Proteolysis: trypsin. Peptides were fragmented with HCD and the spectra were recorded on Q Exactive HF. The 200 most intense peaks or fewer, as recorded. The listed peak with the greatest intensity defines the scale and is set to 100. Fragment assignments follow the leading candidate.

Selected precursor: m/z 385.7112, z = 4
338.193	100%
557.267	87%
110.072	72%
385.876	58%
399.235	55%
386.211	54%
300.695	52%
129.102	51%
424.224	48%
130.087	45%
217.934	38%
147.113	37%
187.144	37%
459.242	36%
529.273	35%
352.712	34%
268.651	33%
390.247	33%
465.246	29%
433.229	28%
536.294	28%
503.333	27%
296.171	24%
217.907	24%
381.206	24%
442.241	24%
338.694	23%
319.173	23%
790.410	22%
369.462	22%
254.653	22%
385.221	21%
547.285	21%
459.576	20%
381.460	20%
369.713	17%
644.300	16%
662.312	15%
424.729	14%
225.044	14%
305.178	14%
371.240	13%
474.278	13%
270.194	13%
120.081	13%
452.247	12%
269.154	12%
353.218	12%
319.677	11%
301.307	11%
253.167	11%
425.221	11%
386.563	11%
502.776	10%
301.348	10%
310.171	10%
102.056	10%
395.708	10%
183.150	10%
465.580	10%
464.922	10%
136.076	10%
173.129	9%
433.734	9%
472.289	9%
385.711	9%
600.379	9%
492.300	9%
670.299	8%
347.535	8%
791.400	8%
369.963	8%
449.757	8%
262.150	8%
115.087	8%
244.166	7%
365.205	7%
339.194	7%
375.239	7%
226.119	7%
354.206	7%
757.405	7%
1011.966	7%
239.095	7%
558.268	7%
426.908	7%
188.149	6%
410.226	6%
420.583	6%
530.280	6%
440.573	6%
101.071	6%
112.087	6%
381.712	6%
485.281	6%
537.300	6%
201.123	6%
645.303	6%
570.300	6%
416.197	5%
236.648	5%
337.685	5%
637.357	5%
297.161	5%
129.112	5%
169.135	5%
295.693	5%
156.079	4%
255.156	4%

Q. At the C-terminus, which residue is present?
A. Lysine [K].

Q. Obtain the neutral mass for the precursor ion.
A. 1538.816 Da; that is (m/z − 1.00728) times 4.

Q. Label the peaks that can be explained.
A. 102.056 immonium E; 110.072 immonium H; 112.087 immonium R-NH3; 129.102 y1-H2O; 129.112 a1; 130.087 y1-NH3; 147.113 y1; 253.167 b2-NH3; 268.651 b4 2+; 269.154 b4 2+ 13C; 270.194 b2; 310.171 b5-H2O 2+; 319.173 b5 2+; 319.677 b5 2+ 13C; 338.193 y6 2+; 338.694 y6 2+ 13C; 339.194 y6 2+ 13C2; 371.240 a3; 381.206 y10 3+; 381.460 precursor-NH3 4+; 381.712 precursor-NH3 4+ 13C; 385.221 int DLR; 385.711 precursor 4+; 395.708 y7 2+; 399.235 b3; 424.224 y11 3+; 426.908 b11 3+; 433.229 b7 2+; 433.734 b7 2+ 13C; 452.247 y8 2+; 465.246 b12 3+; 465.580 b12 3+ 13C; 502.776 y9 2+; 536.294 b4; 537.300 b4 13C; 790.410 y7

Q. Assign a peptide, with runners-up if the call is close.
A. RIEHTIDLRSGDK
P(correct): 99%

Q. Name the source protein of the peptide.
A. Adenylate cyclase type 8 (Adcy8, P97490), residues 668 to 680.